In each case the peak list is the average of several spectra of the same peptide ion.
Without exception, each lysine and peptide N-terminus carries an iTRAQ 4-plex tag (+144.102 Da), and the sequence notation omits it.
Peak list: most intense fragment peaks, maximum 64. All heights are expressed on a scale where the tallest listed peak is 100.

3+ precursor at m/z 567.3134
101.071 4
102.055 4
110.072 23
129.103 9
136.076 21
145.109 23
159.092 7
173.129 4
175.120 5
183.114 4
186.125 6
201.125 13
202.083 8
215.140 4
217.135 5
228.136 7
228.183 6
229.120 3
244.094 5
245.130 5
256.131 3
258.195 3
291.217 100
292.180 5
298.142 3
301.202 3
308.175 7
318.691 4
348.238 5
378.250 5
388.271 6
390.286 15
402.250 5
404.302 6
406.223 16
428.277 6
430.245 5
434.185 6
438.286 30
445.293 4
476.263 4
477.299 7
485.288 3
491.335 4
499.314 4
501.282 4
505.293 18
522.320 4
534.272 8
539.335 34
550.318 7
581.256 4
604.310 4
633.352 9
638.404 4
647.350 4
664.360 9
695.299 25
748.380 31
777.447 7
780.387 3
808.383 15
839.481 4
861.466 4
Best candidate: FNVQDISNVTFK
Certainty: high, 99%
Other contenders: none close
Formula: C72[13C]6H122N18[15N]2O22
Theoretical neutral mass: 1698.9185 Da
Stretches of unproven order: S7-N8
Interpreted peaks:
y1: 291.217
y2: 438.286
y3: 539.335
y4: 638.404
y6: 839.481
b1: 292.180
b2: 406.223
b3: 505.293
b4: 633.352
b5: 748.380
b6: 861.466
a3: 477.299
internal IS-CO: 173.129
internal IS-H2O: 183.114
internal IS: 201.125
internal SN: 202.083
internal VQ: 228.136
internal DI: 229.120
internal QD: 244.094
Imm-Q: 101.071
intact tag: 145.109

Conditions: Organism of origin: Plasmodium falciparum. The experiment used HCD for fragmentation.